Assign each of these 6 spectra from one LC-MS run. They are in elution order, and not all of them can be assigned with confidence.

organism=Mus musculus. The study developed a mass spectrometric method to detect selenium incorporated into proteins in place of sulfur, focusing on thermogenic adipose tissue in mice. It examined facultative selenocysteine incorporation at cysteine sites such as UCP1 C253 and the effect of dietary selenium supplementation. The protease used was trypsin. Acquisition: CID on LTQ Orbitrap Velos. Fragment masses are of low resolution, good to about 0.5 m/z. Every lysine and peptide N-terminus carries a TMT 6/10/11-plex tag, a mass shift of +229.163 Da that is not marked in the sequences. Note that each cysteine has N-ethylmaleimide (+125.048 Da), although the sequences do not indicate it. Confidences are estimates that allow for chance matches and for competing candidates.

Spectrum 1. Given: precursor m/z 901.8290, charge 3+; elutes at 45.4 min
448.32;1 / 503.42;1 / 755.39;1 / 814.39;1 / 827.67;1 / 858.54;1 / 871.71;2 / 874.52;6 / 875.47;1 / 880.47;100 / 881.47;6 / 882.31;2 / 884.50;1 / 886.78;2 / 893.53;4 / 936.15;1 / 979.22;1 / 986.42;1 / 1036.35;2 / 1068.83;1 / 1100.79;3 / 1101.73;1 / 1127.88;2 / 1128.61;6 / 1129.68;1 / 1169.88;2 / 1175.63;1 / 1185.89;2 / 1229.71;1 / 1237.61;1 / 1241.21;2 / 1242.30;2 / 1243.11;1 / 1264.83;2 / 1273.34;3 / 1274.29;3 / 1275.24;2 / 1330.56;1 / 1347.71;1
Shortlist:
1. AM(ox)PSNSPVAALAATGKEEGLSAR picked at isotope +1, probability 0.80
2. none of these, probability 0.20
Peak identities: y21++ (1128.61)

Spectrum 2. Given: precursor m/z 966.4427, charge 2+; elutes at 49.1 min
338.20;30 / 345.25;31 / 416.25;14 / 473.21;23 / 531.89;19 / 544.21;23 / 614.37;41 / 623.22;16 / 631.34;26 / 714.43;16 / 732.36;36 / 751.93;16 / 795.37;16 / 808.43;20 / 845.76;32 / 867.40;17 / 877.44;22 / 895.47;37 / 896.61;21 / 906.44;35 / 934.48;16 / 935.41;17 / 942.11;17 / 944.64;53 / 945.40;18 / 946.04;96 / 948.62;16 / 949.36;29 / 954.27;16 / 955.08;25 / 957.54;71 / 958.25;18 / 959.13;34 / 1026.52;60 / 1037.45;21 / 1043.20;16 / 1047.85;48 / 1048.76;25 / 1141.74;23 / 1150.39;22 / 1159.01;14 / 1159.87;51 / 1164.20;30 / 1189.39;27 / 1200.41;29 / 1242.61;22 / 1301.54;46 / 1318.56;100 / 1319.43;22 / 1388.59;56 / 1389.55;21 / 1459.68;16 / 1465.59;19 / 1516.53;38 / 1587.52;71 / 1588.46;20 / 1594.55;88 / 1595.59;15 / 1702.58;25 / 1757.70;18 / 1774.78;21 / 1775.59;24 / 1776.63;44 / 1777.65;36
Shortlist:
1. DAGASTYMYEFEYR, probability 0.99
Formula: C84[13C]4H123N18[15N]O28S; Precursor mass error: +5.1 ppm; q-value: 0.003
Peak identities: b10 (1318.56), b12 (1594.55), precursor-H2O++ (957.54), y13 (1587.52), b8 (1026.52), y10 (1388.59), y9 (1301.54), y4 (614.37), y12 (1516.53), b7 (895.47), b6 (732.36), y6 (906.44), b1 (345.25), y2 (338.20), y8 (1200.41), b9 (1189.39), b5 (631.34), b4 (544.21), b3 (473.21), b7-H2O (877.44), b10 M+1 (1319.43), y10 M+1 (1389.55), b7 M+1 (896.61), y7 (1037.45), y13 M+1 (1588.46), b11 (1465.59), b13 (1757.70), a7 (867.40), b6-H2O (714.43), y11 (1459.68), b12 M+1 (1595.59), b2 (416.25)

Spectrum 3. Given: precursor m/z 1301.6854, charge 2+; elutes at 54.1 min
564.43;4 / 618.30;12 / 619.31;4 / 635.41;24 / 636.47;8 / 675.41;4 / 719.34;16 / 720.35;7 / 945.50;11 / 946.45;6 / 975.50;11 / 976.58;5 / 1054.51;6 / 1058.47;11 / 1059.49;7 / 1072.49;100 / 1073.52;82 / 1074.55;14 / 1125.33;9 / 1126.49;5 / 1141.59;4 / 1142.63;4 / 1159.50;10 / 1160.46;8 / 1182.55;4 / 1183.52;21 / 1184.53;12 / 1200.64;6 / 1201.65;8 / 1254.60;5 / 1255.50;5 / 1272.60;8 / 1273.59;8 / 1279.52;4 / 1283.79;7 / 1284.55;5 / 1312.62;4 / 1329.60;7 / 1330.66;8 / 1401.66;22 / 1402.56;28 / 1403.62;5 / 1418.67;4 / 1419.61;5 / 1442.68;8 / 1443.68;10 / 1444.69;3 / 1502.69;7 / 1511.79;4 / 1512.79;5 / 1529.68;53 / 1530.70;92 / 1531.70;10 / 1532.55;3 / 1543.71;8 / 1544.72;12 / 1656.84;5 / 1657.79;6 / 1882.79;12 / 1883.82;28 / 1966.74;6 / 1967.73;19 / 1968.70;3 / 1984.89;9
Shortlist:
1. MAGETPELTLEQPPQDASTK picked at isotope +1, probability 0.99
Formula: C106[13C]8H187N25[15N]2O39S; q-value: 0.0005
Peak identities: y8 (1072.49), y8 M+1 (1073.52), b12 (1529.68), y4 (635.41), b11 (1401.66), y9-NH3 (1183.52), b5 (719.34), y9-NH3 M+1 (1184.53), b4 (618.30), y15 (1882.79), b8 (1058.47), y7 (975.50), b7 (945.50), b9 (1159.50), b10 (1272.60), y4 M+1 (636.47), y11 (1442.68), y12 (1543.71), b9 M+1 (1160.46), b5 M+1 (720.35), b8 M+1 (1059.49), y10 (1329.60), y9 (1200.64), b7 M+1 (946.45), y13 M+1 (1657.79), y8-H2O (1054.51), y13 (1656.84), b12-NH3 (1512.79), y7 M+1 (976.58), b10-H2O (1254.60), b10-H2O M+1 (1255.50), y9-H2O (1182.55), y10-NH3 (1312.62), b9-H2O (1141.59), b4 M+1 (619.31), b12-H2O (1511.79), b9-H2O M+1 (1142.63), y3 (564.43)

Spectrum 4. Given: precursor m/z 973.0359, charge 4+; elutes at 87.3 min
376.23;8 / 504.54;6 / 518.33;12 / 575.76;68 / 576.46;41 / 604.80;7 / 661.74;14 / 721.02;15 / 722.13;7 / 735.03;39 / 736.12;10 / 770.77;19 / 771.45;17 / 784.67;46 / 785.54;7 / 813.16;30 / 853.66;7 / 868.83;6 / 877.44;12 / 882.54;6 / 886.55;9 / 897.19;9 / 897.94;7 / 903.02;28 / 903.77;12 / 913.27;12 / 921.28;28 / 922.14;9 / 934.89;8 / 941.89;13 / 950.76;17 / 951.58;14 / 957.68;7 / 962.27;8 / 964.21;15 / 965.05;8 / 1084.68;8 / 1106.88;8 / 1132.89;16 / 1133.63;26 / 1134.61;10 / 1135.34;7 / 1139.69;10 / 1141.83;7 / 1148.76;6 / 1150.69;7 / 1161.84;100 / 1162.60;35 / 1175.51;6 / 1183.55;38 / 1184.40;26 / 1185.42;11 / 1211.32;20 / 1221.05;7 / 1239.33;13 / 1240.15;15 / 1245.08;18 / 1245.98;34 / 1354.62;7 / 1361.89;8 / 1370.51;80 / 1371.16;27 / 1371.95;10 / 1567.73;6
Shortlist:
1. VKGYEN(deam)GNFVGPTIISNVKPSMTCYK, probability 0.95
Formula: C165[13C]16H286N36[15N]4O49S2; Precursor mass error: +4.3 ppm; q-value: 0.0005
Peak identities: y16++ (1161.84), y20++ (1370.51), b6++ (575.76), b10++ (784.67), b9++ (735.03), y7 (1183.55), b11++ (813.16), y11++ (921.28), b13-H2O++ or b19+++ (903.02), y7 M+1 (1184.40), y17++ (1211.32), b21+++ (964.21), b8++ (661.74), y10++ (877.44), b5++ (518.33), y1 (376.23), y14++ (1084.68), b6 (1150.69), b18++ (1175.51), b10 (1567.73)

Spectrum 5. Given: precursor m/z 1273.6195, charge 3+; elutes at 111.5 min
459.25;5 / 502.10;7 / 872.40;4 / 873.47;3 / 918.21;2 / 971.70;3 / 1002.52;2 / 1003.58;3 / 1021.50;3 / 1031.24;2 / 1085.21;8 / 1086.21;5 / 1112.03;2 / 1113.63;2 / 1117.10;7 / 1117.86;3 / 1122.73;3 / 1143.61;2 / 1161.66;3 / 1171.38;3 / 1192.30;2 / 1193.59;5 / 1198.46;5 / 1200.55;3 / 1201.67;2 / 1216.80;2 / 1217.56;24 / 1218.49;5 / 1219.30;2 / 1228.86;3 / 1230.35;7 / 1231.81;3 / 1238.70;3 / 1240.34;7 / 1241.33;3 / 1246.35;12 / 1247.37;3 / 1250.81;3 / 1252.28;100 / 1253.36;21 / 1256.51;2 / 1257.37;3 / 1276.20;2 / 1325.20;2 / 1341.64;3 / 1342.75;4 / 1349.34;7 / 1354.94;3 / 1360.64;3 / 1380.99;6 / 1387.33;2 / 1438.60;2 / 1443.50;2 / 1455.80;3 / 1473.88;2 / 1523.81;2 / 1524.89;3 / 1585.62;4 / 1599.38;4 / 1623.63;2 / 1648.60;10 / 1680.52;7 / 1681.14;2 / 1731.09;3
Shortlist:
1. NDYSYWLSTPEPMPMSM(ox)APISGDNIRPFISR picked at isotope +1, probability 0.40
2. NDYSYWLSTPEPMPM(ox)SMAPISGDNIRPFISR picked at isotope +1, probability 0.20
3. NDYSYWLSTPEPM(ox)PMSMAPISGDNIRPFISR picked at isotope +1, probability 0.15
4. NDYSYWLSTPEPMPMSMAP(ox)ISGDNIRPFISR picked at isotope +1, probability 0.05
5. none of these, probability 0.20
Too few site-determining ions to place the modification firmly.
Peak identities for the leading candidate: b27++ (1648.60), y20++ (1117.10), y29++ (1680.52), b2 (459.25), b11 (1585.62), b5 (872.40), b7 (1171.38), b9-H2O (1341.64), b15++ (1021.50), b5 M+1 (873.47), y26++ (1473.88), b10-H2O (1438.60), y8 (1002.52)

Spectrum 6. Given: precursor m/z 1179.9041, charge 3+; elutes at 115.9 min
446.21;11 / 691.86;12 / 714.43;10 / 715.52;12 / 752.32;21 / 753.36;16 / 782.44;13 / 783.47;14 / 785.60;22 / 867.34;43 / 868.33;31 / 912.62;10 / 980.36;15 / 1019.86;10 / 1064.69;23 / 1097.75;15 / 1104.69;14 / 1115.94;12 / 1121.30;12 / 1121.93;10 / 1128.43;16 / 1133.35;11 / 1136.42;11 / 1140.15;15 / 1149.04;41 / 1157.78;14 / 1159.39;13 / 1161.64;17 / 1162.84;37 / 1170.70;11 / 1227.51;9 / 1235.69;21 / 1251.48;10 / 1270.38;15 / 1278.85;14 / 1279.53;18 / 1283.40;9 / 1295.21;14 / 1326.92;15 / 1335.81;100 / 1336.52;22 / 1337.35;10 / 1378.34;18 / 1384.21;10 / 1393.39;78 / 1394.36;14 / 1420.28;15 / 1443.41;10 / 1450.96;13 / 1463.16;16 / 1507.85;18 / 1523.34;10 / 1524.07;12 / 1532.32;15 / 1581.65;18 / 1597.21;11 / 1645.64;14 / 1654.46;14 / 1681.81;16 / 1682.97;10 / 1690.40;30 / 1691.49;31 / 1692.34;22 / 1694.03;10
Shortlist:
1. DEYDDLSDLNAVQMESVREWEMQ(deam)FK picked at isotope +1, probability 0.55
2. none of these, probability 0.45
Peak identities: y20++ (1335.81), y21++ (1393.39), b5 (867.34), y15++ (1064.69), y10++ (785.60), b4 (752.32), y18++ (1235.69), b23++ (1507.85), b24++ (1581.65), y19++ (1279.53), y11-NH3 (1681.81), b6 (980.36), y23++ (1532.32), y4 (783.47), y22++ (1450.96), a2 (446.21), y24++ (1597.21), y11-NH3 M+1 (1682.97), y16++ (1121.93), b22++ (1443.41), y5 (912.62), y7 (1227.51)